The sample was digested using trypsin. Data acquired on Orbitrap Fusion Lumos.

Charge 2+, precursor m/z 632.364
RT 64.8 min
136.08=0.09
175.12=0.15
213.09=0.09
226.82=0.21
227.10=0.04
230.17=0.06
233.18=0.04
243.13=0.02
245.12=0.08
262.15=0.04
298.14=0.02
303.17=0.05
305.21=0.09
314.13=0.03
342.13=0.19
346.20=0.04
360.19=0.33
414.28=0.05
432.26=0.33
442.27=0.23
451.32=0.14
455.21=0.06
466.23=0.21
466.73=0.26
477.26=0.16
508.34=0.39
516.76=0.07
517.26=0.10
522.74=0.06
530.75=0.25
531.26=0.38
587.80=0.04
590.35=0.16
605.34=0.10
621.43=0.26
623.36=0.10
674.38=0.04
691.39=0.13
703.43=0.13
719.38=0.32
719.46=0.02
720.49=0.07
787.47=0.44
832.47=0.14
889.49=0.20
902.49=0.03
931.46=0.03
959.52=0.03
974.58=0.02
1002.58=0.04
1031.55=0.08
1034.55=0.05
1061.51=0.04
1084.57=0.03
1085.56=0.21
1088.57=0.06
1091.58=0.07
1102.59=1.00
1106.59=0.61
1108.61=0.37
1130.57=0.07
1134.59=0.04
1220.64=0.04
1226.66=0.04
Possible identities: {"[TMTpro]-GDLLEGISR": "99%"}
Modified residues: a TMTpro tag on the N-terminus
Elemental formula: C48[13C]7H95N13[15N]2O18
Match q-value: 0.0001
Order not shown by the fragments: none
Marked peaks: 787.47 y7, 432.26 y4, 889.49 b6, 477.26 b2, 590.35 b3, 175.12 y1, 832.47 b5, 703.43 b4, 623.36 p-H2O++, 305.21 tag ion, 245.12 y2-NH3, 1002.58 b7, 674.38 y6, 262.15 y2, 902.49 y8, 974.58 a7
Further peaks fit a co-eluting peptide: [TMTpro]-HYNPDELVLGK[TMTpro]/3 at m/z 631.70, with 451.32 y1, 508.34 y2, 605.34 b2, 621.43 y3, 719.38 b3, 720.49 y4, 931.46 b5